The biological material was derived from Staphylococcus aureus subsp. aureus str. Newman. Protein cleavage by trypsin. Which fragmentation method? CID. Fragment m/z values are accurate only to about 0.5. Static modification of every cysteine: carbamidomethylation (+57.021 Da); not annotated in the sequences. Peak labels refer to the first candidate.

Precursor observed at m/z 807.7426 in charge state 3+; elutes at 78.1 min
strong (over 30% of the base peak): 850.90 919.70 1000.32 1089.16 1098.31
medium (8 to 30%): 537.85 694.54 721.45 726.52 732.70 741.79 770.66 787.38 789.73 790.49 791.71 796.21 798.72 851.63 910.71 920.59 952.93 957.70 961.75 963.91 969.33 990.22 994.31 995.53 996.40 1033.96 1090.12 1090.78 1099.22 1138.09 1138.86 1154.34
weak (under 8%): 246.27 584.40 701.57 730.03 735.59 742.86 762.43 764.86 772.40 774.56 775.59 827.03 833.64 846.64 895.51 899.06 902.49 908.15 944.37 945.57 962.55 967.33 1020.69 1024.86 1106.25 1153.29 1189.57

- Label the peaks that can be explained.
  - y(2), 246.27
- y(9)^2, 537.85
- y(10), 1189.57
- y(12)^2, 701.57
- y(15)^2, 850.90
- y(16)^2, 919.70
- y(17)^2, 969.33
- y(18)^2, 1033.96
- y(19)^2, 1098.31
- y(19)^3, 732.70
- b(6), 721.45
- b(9), 1020.69
- b(14)^2, 789.73
- b(15)^2, 846.64
- b(17)^2, 967.33
- b(20)^2, 1138.09
- a(7), 790.49
- b(16)^2 or y(16)-H2O^2, 910.71

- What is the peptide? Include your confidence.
  * LIEEVHPSDVIDDDNKLQDVK - confident

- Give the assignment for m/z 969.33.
  The ion at m/z 969.33 is y(17)^2, corresponding to the last 17 residues (VHPSDVIDDDNKLQDVK), charge 2+.

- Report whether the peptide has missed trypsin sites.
  Yes, 1: after K16.

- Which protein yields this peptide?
  DUF1027 domain-containing protein (NWMN_0797, A0A0H3K7Q7), residues 100 to 120.